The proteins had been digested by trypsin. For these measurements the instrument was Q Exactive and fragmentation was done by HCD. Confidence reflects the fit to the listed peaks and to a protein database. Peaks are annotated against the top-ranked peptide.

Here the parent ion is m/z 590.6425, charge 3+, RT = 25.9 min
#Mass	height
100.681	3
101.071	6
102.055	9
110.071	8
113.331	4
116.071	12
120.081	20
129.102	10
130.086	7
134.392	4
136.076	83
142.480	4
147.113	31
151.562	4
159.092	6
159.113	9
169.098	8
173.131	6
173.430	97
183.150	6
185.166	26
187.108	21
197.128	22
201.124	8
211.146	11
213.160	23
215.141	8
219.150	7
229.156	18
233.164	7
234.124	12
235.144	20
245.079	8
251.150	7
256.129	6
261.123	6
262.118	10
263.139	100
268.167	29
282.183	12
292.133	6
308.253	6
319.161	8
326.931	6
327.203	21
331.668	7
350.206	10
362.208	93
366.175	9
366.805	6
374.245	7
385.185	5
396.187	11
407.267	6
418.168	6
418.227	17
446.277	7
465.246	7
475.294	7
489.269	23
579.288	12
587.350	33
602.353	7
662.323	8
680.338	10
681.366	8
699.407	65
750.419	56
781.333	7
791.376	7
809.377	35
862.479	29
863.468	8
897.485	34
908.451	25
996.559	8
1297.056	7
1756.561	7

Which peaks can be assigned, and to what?
| m/z | ion |
|---|---|
| 147.113 | y1+ |
| 319.161 | y3+ |
| 418.227 | y4+ |
| 489.269 | y5+ |
| 602.353 | y6+ |
| 699.407 | y7+ |
| 350.206 | y7++ |
| 862.479 | y8+ |
| 251.150 | b2+ |
| 366.175 | b3+ |
| 465.246 | b4+ |
| 579.288 | b5+ |
| 680.338 | b6+ |
| 809.377 | b7+ |
| 908.451 | b8+ |
| 129.102 | y1-H2O+ |
| 130.086 | y1-NH3+ |
| 662.323 | b6-H2O+ |
| 331.668 | b6-H2O++ |
| 791.376 | b7-H2O+ |
| 396.187 | b7-H2O++ |
| 282.183 | internal-PLA |
| 102.055 | E immonium |
| 110.071 | H immonium |
| 136.076 | Y immonium |

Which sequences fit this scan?
HLDVNTEVYPLAVGDK - 99%

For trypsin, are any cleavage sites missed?
Count: 0.

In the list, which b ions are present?
b2, b3, b4, b5, b6, b7 and b8.

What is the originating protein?
DNA-directed RNA polymerases II and V subunit 8A (NRPB8A, O81097), residues 42 to 57 (shared; other genes: 3).